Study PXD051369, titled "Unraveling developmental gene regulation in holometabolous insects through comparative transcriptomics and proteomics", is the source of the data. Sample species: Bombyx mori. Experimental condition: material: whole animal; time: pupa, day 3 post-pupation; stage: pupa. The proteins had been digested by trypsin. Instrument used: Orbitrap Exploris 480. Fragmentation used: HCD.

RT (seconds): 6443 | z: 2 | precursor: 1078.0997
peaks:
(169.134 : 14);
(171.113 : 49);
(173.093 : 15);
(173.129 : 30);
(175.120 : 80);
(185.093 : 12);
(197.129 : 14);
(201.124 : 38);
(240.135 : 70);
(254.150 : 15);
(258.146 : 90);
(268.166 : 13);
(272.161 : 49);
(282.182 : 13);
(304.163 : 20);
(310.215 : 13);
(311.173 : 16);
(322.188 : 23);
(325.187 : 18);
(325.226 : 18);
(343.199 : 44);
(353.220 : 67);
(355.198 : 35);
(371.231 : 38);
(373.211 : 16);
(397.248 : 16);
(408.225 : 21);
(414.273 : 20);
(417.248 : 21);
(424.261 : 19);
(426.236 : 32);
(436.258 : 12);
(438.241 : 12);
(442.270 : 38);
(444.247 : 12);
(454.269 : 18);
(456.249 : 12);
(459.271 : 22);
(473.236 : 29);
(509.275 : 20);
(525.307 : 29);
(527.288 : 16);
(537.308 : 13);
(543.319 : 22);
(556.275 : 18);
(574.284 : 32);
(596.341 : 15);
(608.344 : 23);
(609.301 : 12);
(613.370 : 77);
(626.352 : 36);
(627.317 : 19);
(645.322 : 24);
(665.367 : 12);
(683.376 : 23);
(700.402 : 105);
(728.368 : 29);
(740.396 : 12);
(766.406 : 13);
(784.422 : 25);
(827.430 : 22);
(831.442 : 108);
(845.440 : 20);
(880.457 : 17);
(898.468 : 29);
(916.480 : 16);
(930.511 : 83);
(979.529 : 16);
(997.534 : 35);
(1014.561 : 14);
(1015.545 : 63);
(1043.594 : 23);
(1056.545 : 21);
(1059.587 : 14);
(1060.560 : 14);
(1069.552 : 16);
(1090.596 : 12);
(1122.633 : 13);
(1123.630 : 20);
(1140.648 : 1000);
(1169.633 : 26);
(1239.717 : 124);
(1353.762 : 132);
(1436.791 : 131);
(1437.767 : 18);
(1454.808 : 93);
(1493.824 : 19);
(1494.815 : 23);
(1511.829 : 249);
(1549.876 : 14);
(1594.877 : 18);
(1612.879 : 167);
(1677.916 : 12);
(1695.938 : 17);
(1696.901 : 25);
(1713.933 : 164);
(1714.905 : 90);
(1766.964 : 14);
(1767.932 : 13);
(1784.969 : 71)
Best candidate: AVSLATTGTNVPIVMSPVLER (confident, 99%)
Modified residues: none
Elemental formula: C94H163N25O30S
Theoretical neutral mass: 2154.1718 Da
Mass error: +6.0 ppm
Explained intensity: 80%
Bond coverage: 18 of 20
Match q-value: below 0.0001
From protein: Uncharacterized protein (A0A8R1WMI8)
Protein positions: 624-644
Protein's organism: Bombyx mori
Precursor neutral mass: 2154.185 Da
Order not shown by the fragments: A1-V2, P17-V18
Ions assigned: 169.134 int. VP-CO; 171.113 b(2); 173.093 int. AT; 173.129 int. SL-CO; 175.120 y(1); 185.093 int. SP; 197.129 int. VP; 201.124 int. SL; 240.135 b(3)-H2O; 254.150 int. SLA-H2O; 258.146 b(3); 272.161 int. SLA; 304.163 y(2); 310.215 int. VPI; 311.173 int. NVP; 353.220 b(4)-H2O; 371.231 b(4); 373.211 int. SLAT; 397.248 int. SPVL; 414.273 a(5); 417.248 y(3); 424.261 b(5)-H2O; 442.270 b(5); 525.307 b(6)-H2O; 543.319 b(6); 596.341 y(5)-NH3; 613.370 y(5); 626.352 b(7)-H2O; 683.376 b(8)-H2O; 700.402 y(6); 784.422 b(9)-H2O; 831.442 y(7); 898.468 b(10)-H2O; 916.480 b(10); 930.511 y(8); 997.534 b(11)-H2O; 1015.545 b(11); 1043.594 y(9); 1122.633 y(10)-H2O; 1123.630 y(10)-NH3; 1140.648 y(10); 1239.717 y(11); 1353.762 y(12); 1436.791 y(13)-H2O; 1454.808 y(13); 1493.824 y(14)-H2O; 1494.815 y(14)-NH3; 1511.829 y(14); 1594.877 y(15)-H2O; 1612.879 y(15); 1696.901 y(16)-NH3; 1713.933 y(16); 1766.964 y(17)-H2O; 1767.932 y(17)-NH3; 1784.969 y(17)
Likely also present: QTTEM[Oxidation]LPGILSQLGPDGLNR, 2+, precursor 1078.55. Ions: 459.271 y(4); 728.368 y(7); 1056.545 y(10); 1169.633 y(11); 1549.876 y(15)